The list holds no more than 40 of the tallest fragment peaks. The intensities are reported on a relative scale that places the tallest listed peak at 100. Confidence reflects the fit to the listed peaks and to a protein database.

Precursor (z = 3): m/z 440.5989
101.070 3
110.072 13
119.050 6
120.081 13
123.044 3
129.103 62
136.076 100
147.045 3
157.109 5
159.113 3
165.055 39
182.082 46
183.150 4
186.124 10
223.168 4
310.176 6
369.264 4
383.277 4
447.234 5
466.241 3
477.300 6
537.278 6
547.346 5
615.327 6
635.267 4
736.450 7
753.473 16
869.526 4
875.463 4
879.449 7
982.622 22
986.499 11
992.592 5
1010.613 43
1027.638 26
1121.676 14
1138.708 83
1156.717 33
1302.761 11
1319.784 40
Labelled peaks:
182.082: y1
310.176: y2
383.277: b3
753.473: b6
477.300: b8++
1010.613: b9
1138.708: b10
736.450: b6-NH3
992.592: b9-H2O
1121.676: b10-NH3
982.622: a9
1319.784: p
186.124: GK internal
369.264: IVR internal
136.076: imm. Y
Peptide: RIIVRDLSGKY
Confidence in the match: 99%
Modifications: none
Formula: C59H102N18O16
Calculated monoisotopic mass: 1318.7721 Da
Precursor error: +2.1 ppm
Share of listed intensity explained: 59%
Bond coverage: 5 of 10
Protein match: Ral GTPase-activating protein subunit alpha-1 (RALGAPA1, Q6GYQ0)
Location: 1596-1606
Measured neutral mass: 1318.775 Da

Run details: The specimen is from Homo sapiens. Sample details: extract: MHC class I immunoprecipitated peptides. Digestion enzyme: none used. Data were collected on orbitrap.